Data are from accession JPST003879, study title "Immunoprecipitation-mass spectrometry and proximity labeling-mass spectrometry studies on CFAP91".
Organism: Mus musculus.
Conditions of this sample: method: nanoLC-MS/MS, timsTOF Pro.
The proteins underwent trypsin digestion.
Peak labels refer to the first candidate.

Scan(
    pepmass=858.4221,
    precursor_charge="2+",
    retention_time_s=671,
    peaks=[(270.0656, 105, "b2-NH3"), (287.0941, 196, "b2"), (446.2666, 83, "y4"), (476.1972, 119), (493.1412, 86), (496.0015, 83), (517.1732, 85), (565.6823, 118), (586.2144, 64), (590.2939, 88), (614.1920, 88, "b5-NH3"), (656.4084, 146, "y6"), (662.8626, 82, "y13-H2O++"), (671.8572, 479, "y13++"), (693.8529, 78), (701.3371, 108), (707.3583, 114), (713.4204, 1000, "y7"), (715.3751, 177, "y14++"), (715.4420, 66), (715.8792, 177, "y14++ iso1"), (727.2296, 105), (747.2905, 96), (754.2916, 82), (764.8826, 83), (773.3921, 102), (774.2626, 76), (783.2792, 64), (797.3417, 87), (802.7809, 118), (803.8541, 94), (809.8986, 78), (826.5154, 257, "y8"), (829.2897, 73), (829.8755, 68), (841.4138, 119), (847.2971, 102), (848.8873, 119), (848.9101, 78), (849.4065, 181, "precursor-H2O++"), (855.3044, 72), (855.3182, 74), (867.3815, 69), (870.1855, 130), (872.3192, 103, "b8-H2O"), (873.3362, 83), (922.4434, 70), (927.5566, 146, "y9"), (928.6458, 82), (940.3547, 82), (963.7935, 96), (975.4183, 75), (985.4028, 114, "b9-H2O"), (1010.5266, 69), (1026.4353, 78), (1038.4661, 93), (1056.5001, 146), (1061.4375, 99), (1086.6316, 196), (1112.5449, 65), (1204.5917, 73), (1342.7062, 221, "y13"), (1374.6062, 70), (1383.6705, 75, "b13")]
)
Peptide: (+57.02)-NDSPC(+57.02)GTTIGPILASR
Confidence: low, 60%
Other candidates: ND(+57.02)SPC(+57.02)GTTIGPILASR (very low, 10%)
Measured neutral mass: 1714.830 Da